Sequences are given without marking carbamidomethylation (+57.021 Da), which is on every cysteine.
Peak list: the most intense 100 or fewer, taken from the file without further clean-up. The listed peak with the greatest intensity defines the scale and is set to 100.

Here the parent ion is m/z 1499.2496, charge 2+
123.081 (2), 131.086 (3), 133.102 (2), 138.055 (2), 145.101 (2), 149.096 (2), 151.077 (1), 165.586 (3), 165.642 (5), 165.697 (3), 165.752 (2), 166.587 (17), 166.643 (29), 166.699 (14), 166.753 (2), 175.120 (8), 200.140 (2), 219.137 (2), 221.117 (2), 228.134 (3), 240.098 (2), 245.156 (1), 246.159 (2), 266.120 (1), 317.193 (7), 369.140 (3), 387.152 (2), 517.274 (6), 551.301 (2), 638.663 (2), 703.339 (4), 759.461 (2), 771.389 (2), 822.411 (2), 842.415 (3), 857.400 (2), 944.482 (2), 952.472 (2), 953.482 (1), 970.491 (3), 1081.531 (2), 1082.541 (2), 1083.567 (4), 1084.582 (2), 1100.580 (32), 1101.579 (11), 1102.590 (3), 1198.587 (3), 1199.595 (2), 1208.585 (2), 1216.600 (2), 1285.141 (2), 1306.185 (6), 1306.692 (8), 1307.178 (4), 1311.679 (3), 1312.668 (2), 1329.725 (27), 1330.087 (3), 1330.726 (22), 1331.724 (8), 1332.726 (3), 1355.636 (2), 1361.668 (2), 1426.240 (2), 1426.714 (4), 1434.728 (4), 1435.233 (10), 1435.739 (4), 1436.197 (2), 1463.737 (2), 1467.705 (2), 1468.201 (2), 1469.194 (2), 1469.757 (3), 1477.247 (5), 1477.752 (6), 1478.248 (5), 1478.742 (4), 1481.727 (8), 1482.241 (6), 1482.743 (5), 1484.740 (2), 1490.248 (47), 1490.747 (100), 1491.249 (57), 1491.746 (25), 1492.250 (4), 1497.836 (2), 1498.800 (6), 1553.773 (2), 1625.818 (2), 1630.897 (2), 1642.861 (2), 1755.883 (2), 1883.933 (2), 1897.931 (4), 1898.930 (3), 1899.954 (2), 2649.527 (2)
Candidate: EQELQQTLQQEQSVLDQLRGEAEAAR, fairly confident
PTMs: none
Formula: C123H205N39O48
Calculated monoisotopic mass: 2996.4799 Da
Matched intensity: 60%
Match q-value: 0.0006
Observed mass: 2996.485 Da
Order not shown by the fragments: Q2-E3, L4-T7, Q9-E11, Q12-D16, Q17-R19, G20-E21, A22-E23
Identified fragments:
1490.747  p-NH3^2
1491.249  p-NH3^2 isotope
1490.248  p-H2O^2
1100.580  y10
1491.746  p-NH3^2 2nd isotope
1101.579  y10 isotope
1435.233  y25^2 isotope
175.120  y1
1306.692  y23^2 isotope
317.193  y3
1306.185  y23^2
517.274  y5
1434.728  y25^2
1083.567  y10-NH3
1897.931  b16
1492.250  p-NH3^2 3rd isotope
1435.739  y25^2 2nd isotope
703.339  y7
1898.930  b16 isotope
970.491  b8
369.140  b3-H2O
1102.590  y10 2nd isotope
1311.679  y12-NH3
842.415  y8-NH3
1198.587  y11-NH3
1625.818  y15-NH3
1642.861  y15
857.400  b7
1199.595  y11-NH3 isotope
1208.585  b10-H2O
1426.240  y25-NH3^2
1082.541  b9-NH3 isotope
387.152  b3
1355.636  b11
246.159  y2
952.472  b8-H2O
240.098  b2-H2O
1081.531  b9-NH3
953.482  b8-H2O isotope

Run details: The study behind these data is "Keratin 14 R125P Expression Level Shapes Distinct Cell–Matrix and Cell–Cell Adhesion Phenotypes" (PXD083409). Organism of origin: Homo sapiens. Sample details: material: integrin adhesion complexes from keratinocytes; time: 72 h culture; extract: DTBP-crosslinked integrin adhesion complex isolation, in-gel trypsin digestion. For digestion, trypsin was used. Acquisition instrument: Q Exactive HF.